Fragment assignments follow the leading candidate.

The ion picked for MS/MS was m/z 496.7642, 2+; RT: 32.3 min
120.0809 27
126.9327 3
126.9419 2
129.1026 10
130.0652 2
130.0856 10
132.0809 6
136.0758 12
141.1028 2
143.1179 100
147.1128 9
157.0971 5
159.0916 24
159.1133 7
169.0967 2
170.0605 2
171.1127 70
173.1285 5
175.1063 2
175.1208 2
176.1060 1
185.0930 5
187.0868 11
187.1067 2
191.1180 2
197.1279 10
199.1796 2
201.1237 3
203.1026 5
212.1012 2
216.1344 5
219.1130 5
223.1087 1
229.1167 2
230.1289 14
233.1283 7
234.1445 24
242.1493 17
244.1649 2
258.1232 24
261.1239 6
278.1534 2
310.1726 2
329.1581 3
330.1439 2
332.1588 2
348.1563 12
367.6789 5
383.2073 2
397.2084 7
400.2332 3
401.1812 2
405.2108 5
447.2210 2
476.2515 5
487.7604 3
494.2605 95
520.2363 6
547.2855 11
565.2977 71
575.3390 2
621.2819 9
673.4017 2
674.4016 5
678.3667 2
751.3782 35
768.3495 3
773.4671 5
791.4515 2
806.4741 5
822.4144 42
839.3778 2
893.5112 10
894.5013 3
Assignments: 147.1128 [y1 +K]; 234.1445 [y2 +S]; 397.2084 [y3 +Y]; 494.2605 [y4 +P]; 565.2977 [y5 +A]; 751.3782 [y6 +W]; 822.4144 [y7 +A]; 171.1127 [b2 +GL]; 242.1493 [b3 +A]; 129.1026 [y1-H2O]; 130.0856 [y1-NH3]; 216.1344 [y2-H2O]; 476.2515 [y4-H2O]; 547.2855 [y5-H2O]; 367.6789 [y6-NH3²⁺]; 143.1179 [a2]; 487.7604 [p-H2O²⁺]; 141.1028 [internal-AP-CO]; 169.0967 [internal-AP]; 230.1289 [internal-AW-CO]; 233.1283 [internal-PY-CO]; 258.1232 [internal-AW]; 261.1239 [internal-PY]; 329.1581 [internal-AWA]; 330.1439 [internal-PYS-H2O]; 332.1588 [internal-APY]; 348.1563 [internal-PYS]; 136.0758 [immonium Y]; 159.0916 [immonium W]
Leading candidate: GLAWAPYSK [almost certain]
Mods: none
Formula: C48H69N11O12
Theoretical neutral mass: 991.5127 Da
Precursor error: +1.1 ppm
Explained intensity: 77%
Bonds covered: 7 of 8
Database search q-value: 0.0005
Order not fixed by the main ion series: G1-L2

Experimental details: Cleaved with trypsin. Fragmented by HCD.